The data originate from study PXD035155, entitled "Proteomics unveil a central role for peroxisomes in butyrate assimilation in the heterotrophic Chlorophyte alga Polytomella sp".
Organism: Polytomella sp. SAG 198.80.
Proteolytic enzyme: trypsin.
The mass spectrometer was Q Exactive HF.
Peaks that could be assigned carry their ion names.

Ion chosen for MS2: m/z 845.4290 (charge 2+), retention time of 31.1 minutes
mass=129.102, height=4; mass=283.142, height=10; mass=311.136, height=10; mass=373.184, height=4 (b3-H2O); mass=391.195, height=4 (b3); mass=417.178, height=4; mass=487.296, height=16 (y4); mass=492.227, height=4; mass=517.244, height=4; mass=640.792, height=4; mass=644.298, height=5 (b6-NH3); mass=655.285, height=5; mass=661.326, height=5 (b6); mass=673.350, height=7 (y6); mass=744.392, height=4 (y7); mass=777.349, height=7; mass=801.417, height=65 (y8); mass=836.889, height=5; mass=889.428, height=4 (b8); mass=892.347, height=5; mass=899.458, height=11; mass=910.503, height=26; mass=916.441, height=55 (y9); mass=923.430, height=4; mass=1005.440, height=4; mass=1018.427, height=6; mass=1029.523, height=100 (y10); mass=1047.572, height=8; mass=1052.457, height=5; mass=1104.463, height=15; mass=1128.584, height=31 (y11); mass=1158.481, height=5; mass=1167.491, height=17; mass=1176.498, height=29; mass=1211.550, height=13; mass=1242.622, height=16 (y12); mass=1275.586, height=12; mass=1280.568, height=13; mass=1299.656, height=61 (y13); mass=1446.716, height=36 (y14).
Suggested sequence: DKFGNVIDGAADAIQR, secure, 99%
PTMs: none; Intensity explained: 64%; Cleavages seen: 10 of 15; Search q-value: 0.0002; Observed mass: 1688.843 Da; Order not shown by the fragments: D1-K2, A11-D12, A13-R16